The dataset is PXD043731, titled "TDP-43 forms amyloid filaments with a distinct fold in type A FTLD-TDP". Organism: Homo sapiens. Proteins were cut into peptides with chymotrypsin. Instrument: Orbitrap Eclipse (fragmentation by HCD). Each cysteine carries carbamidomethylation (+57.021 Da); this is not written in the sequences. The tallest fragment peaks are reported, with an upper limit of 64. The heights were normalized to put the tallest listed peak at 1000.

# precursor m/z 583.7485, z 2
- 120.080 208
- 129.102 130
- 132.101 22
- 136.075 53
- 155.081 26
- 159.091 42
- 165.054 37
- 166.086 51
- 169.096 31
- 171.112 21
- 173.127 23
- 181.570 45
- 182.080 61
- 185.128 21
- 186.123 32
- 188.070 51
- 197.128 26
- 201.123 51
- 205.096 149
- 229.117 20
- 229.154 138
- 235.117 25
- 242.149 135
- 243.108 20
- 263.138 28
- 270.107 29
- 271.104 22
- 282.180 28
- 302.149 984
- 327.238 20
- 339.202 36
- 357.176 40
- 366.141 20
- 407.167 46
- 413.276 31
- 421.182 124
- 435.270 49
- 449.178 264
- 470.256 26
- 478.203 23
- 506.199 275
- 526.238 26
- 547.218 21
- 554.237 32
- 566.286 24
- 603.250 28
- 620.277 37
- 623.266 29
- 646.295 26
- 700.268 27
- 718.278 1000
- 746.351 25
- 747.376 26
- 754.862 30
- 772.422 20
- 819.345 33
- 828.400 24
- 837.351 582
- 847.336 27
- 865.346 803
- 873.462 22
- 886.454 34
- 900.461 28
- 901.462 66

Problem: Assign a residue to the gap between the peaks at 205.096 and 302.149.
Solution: Gap: 97.053 | Match: proline (P) | Residue mass: 97.053

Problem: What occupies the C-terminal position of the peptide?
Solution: Tryptophan (W).

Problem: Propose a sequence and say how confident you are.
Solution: (pyro)-QAEHGPDFPW
Chance of being right: 0.99

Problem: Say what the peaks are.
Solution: b(7) 718.278, y(2) 302.149, b(8) 865.346, a(8) 837.351, b(5) 506.199, b(4) 449.178, F immonium 120.080, y(1) 205.096, a(4) 421.182, internal HGPD 407.167, W immonium 159.091, internal GPD 270.107, b(6) 603.250, b(8)-18 847.336, b(7)-18 700.268, a(2) 155.081, a(5) 478.203